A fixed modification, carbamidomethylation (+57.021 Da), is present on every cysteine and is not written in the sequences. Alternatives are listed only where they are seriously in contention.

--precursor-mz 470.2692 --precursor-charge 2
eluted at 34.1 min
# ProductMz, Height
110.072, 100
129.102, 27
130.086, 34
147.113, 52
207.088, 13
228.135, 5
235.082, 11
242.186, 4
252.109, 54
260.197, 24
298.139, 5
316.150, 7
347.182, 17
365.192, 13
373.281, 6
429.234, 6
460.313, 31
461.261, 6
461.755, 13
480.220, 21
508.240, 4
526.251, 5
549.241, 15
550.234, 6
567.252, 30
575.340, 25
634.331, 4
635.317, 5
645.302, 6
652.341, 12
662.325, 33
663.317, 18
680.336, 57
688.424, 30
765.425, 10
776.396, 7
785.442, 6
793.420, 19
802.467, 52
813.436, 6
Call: HNLN(deam)SLIK (very strong)
Modified residues: deamidation on N4
Error: +5.7 ppm
Intensity explained: 92%
Bond coverage: 7 of 7
Source protein: HLA class II histocompatibility antigen, DQ alpha 1 chain (HLA-DQA1, P01909)
Peak identities:
imm. H: 110.072
b6: 680.336
b2: 252.109
y1: 147.113
y7: 802.467
y1-NH3: 130.086
b6-H2O: 662.325
y4: 460.313
b5: 567.252
y6: 688.424
y1-H2O: 129.102
y5: 575.340
y2: 260.197
b4: 480.220
b7: 793.420
b3-H2O: 347.182
b5-H2O: 549.241
prec-NH3^2: 461.755
b3: 365.192
a6: 652.341
b2-NH3: 235.082
a7: 765.425
int LN(deam)S: 316.150
b7-NH3: 776.396
int LN(deam)SL: 429.234
prec-H2O^2: 461.261
y3: 373.281
y7-NH3: 785.442
int NL: 228.135
int LN(deam)S-H2O: 298.139
y2-H2O: 242.186

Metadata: Source species: Homo sapiens. The protease used was trypsin. These are HCD spectra.